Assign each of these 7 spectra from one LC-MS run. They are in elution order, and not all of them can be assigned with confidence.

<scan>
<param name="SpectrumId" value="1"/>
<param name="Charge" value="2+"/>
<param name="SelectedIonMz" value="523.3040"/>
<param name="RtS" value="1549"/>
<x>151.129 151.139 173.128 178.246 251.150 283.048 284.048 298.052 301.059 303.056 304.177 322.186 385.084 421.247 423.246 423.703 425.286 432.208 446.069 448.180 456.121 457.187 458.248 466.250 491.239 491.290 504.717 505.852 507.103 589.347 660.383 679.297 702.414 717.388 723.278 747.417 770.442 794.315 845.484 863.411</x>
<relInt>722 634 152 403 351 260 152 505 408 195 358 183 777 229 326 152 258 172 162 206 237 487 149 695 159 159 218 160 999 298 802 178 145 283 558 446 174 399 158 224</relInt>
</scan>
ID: SLKNRIESV, probability 70%; something unlisted, probability 30%
Fragment matches:
| m/z | ion |
|---|---|
| 173.128 | a2 |
| 421.247 | b7++ |
| 423.246 | y7++ |
| 717.388 | y6 |
| 845.484 | y7 |

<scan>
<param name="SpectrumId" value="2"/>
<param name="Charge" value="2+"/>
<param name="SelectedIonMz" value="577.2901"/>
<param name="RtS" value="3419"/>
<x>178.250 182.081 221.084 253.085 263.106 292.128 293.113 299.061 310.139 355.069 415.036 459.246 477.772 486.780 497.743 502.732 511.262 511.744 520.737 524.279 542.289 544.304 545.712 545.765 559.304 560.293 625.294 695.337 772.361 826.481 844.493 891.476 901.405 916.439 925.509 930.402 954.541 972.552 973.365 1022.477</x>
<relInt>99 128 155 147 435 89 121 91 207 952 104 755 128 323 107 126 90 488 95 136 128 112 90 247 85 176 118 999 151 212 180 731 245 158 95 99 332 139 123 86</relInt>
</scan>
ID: MPVHMVPTEL, probability 35%; something unlisted, probability 65%
Fragment matches:
| m/z | ion |
|---|---|
| 459.246 | y4 |
| 502.732 | b9-H2O++ |
| 511.744 | b9++ |
| 695.337 | b6 |
| 1022.477 | b9 |

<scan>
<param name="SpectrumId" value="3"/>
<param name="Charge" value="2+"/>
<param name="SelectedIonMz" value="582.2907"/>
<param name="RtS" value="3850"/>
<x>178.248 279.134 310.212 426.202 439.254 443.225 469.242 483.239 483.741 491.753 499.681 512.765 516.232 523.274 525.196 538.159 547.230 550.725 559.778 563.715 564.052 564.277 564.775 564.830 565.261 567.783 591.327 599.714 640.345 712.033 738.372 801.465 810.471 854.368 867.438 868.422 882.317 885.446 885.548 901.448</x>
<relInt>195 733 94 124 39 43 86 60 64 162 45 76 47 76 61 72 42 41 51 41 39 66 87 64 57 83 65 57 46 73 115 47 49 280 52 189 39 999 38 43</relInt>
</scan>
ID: LPVEQGNFPY, probability 90%
Molecular formula: C55H78N12O16; Bond coverage: 4 of 9; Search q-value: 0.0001; Protein's organism: Homo sapiens
Fragment matches:
| m/z | ion |
|---|---|
| 279.134 | y2 |
| 310.212 | b3 |
| 426.202 | y3 |
| 439.254 | b4 |
| 738.372 | b7 |
| 854.368 | y7 |
| 867.438 | b8-H2O |
| 868.422 | b8-NH3 |
| 885.446 | b8 |

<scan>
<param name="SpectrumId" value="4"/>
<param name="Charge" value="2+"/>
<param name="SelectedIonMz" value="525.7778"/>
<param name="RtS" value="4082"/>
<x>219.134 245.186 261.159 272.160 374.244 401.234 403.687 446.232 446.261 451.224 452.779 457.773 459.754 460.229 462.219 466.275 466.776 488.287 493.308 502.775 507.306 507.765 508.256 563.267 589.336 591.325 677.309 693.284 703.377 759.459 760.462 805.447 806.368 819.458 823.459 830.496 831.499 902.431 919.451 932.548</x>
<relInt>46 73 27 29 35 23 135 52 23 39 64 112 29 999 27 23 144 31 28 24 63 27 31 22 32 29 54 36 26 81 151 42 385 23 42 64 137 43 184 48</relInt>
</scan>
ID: FLINTNSEL, probability 90%
Molecular formula: C47H75N11O16; Bond coverage: 6 of 8; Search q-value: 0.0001
Fragment matches:
| m/z | ion |
|---|---|
| 261.159 | b2 |
| 374.244 | b3 |
| 462.219 | y4 |
| 488.287 | b4 |
| 563.267 | y5 |
| 589.336 | b5 |
| 677.309 | y6 |
| 703.377 | b6 |
| 902.431 | b8-NH3 |
| 919.451 | b8 |

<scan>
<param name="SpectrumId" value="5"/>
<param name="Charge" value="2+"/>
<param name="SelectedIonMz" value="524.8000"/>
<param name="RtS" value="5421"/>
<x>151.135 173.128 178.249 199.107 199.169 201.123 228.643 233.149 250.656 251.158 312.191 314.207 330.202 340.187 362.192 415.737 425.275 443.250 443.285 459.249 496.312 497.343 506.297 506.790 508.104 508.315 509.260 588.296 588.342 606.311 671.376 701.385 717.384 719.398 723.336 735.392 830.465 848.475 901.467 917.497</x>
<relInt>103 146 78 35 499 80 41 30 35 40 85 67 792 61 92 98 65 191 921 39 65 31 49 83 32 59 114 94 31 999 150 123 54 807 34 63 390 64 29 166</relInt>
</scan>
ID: SIIEYLPTL, probability 99%
Molecular formula: C50H81N9O15; Bond coverage: 7 of 8; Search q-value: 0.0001; Protein's organism: Homo sapiens
Fragment matches:
| m/z | ion |
|---|---|
| 173.128 | a2 |
| 199.107 | int. PT |
| 201.123 | b2 |
| 233.149 | y2 |
| 312.191 | y3-H2O |
| 314.207 | b3 |
| 330.202 | y3 |
| 425.275 | y4-H2O |
| 443.250 | b4 |
| 443.285 | y4 |
| 588.296 | b5-H2O |
| 588.342 | y5-H2O |
| 606.311 | b5 |
| 701.385 | b6-H2O |
| 717.384 | y6-H2O |
| 719.398 | b6 |
| 735.392 | y6 |
| 830.465 | y7-H2O |
| 848.475 | y7 |
| 917.497 | b8 |

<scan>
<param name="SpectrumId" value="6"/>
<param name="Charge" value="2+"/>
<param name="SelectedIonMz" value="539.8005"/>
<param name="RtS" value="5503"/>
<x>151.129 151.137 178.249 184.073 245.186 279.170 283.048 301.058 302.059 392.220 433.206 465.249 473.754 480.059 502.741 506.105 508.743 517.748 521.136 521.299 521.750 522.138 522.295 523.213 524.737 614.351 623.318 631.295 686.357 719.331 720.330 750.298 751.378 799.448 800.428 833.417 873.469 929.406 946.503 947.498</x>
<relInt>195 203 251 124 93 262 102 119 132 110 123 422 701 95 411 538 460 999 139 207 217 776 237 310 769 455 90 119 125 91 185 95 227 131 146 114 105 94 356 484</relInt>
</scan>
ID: TIIQGTWFL, probability 99%
Molecular formula: C53H79N11O13; Bond coverage: 5 of 8; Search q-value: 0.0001; Protein's organism: Homo sapiens
Fragment matches:
| m/z | ion |
|---|---|
| 279.170 | y2 |
| 465.249 | y3 |
| 614.351 | b6 |
| 623.318 | y5 |
| 751.378 | y6 |
| 800.428 | b7 |
| 947.498 | b8 |

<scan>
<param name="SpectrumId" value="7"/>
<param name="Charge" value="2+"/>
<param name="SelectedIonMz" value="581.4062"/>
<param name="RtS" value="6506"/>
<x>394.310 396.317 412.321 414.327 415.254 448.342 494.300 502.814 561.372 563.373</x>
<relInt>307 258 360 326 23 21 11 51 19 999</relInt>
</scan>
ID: no peptide assigned

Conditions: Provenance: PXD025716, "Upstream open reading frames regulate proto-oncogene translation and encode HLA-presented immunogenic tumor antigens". Source organism: Homo sapiens. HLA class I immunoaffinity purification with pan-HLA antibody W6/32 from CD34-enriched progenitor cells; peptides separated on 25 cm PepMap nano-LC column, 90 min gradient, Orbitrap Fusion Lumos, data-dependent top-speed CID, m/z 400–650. Proteolytic digestion was not part of the sample preparation. Acquired with CID fragmentation.